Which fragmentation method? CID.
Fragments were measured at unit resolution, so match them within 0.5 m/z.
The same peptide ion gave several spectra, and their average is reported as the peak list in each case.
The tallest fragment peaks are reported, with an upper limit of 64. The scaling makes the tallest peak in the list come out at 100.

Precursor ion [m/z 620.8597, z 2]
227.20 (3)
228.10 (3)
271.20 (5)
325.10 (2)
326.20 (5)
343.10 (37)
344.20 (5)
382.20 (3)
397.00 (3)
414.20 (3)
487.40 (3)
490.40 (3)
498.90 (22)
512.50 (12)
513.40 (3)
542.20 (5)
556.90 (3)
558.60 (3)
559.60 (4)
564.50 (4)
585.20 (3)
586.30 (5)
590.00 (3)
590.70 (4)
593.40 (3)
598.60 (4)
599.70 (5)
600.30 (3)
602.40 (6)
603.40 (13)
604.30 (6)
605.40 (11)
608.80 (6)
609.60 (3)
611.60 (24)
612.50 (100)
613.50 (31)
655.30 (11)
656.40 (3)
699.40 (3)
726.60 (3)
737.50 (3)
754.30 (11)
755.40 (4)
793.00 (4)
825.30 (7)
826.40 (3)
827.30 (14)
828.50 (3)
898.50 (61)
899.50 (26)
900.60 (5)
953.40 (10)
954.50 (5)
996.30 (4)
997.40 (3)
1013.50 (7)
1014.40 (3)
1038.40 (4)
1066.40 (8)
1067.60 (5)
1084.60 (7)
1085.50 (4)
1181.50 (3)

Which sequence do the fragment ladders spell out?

The neutral mass of the precursor (m/z 620.8597, 2+) is 1239.705 Da.

y ladder, starting at 19.018 for water plus a proton, read from the C-terminus:
y(n) 586.30: +567.28 = an unresolved gap
y(n) 699.40: +113.10 = L/I
y(n) 827.30: +127.90 = a gap that fits K/Q, or A + G (order open)
y(n) 898.50: +71.20 = A
y(n) 1013.50: +115.00 = D
y(n) 1084.60: +71.10 = A
From the last y ion to the intact peptide (MH+): 156.11 = R

We read the b series from the N-terminus, starting from a proton (1.007):
b2 228.10: +227.09 = a gap that fits A + R, or K/Q + V, or L/I + N (order open)
b3 343.10: +115.00 = D
b(n) 542.20: +199.10 = a gap that fits A + K/Q (order open)
b(n) 655.30: +113.10 = L/I
b(n) 754.30: +99.00 = V
b(n) 825.30: +71.00 = A
b(n) 953.40: +128.10 = K/Q
b(n) 1066.40: +113.00 = L/I
Whole peptide (MH+, less water) minus the last b ion: 156.30 = R

The steps fix RADA[127.90]LVA(K/Q)LR, where a mass stands for residues that they leave open. L is written for L/I.

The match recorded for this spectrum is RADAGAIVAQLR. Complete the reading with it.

GA weighs 128.059, for the gap of 127.90.
Its calculated mass is 1239.705 Da, and the precursor gives 1239.705.

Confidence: confident, 99%
Ion assignments: 228.10 -> b_2 | 325.10 -> b_3-H2O | 326.20 -> b_3-NH3 | 343.10 -> b_3 | 397.00 -> b_4-NH3 | 542.20 -> b_6 | 586.30 -> y_5 | 611.60 -> precursor-H2O++ | 655.30 -> b_7 | 656.40 -> b_7 13C | 699.40 -> y_6 | 754.30 -> b_8 | 755.40 -> b_8 13C | 825.30 -> b_9 | 826.40 -> b_9 13C | 827.30 -> y_8 | 898.50 -> y_9 | 899.50 -> y_9 13C | 953.40 -> b_10 | 954.50 -> b_10 13C | 1013.50 -> y_10 | 1014.40 -> y_10 13C | 1066.40 -> b_11 | 1067.60 -> b_11 13C | 1084.60 -> y_11 | 1085.50 -> y_11 13C